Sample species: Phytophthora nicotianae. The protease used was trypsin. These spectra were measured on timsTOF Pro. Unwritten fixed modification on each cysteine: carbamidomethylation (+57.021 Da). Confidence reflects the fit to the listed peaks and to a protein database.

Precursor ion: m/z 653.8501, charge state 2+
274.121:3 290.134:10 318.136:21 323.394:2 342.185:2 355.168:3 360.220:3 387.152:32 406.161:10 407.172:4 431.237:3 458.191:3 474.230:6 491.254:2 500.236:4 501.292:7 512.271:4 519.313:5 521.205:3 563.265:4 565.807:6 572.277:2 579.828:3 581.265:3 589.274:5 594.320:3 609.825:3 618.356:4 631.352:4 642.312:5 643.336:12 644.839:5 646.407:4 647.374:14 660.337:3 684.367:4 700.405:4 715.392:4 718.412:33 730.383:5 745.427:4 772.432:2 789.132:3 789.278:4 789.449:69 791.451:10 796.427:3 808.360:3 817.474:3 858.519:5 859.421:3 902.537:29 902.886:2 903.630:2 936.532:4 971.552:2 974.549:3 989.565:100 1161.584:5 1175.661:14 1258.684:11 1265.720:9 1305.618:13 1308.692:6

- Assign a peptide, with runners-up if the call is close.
  MWSIAAQTTGIK (confidence 99%)

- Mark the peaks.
  274.121	int(WS)
290.134	a2
387.152	b3-H2O
500.236	b4-H2O
519.313	y5
589.274	b5
642.312	b6-H2O
644.839	parent-H2O++
647.374	y6
700.405	y7-H2O
718.412	y7
772.432	y8-NH3
789.449	y8
902.537	y9
971.552	y10-H2O
989.565	y10
1175.661	y11